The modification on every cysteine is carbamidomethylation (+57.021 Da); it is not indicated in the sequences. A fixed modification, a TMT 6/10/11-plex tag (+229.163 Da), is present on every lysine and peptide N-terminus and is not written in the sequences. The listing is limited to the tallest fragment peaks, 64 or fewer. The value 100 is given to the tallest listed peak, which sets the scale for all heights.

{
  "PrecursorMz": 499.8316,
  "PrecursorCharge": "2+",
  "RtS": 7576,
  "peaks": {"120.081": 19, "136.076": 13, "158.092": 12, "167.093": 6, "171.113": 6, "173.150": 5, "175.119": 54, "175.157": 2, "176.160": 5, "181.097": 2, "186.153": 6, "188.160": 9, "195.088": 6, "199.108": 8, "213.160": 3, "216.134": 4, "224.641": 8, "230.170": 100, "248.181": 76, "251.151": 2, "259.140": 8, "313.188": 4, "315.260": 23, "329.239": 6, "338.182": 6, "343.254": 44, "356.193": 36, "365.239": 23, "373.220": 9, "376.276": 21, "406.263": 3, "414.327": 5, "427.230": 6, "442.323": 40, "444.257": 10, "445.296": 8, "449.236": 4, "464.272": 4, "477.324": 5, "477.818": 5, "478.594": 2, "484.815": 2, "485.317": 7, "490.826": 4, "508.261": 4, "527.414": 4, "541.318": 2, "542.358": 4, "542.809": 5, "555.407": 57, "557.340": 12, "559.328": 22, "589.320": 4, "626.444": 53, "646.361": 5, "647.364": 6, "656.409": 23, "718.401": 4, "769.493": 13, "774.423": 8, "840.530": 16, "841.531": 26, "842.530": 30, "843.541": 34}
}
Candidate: IVLATPR
P(correct): 0.45
Also possible: LVLPATR (0.35); IVLAPTR (0.15)
Fragment ions for the leading candidate: tag ion (230.170), b3+ (555.407), y1+ (175.119), b4+ (626.444), b1+ (343.254), b2+ (442.323), y3-NH3+ (356.193), a1+ (315.260), y6+ (656.409), y5+ (557.340), y1-NH3+ (158.092), y4+ (444.257), y3+ (373.220), int(TP) (199.108), y4-NH3+ (427.230), int(TP-CO) (171.113), a2+ (414.327), precursor-H2O++ (490.826), a3+ (527.414), int(VL) (213.160), int(TP-H2O) (181.097)

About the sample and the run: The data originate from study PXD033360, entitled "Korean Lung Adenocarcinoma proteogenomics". Source species: Homo sapiens. Sample details: material: lung tissue; clinical group: never-smoker lung adenocarcinoma without EGFR or ALK alteration; extract: tryptic peptides, high-pH reversed-phase fraction, global proteome; fraction: 23. The peptides result from digestion with trypsin. The measurements used Q Exactive as the mass spectrometer and HCD for fragmentation.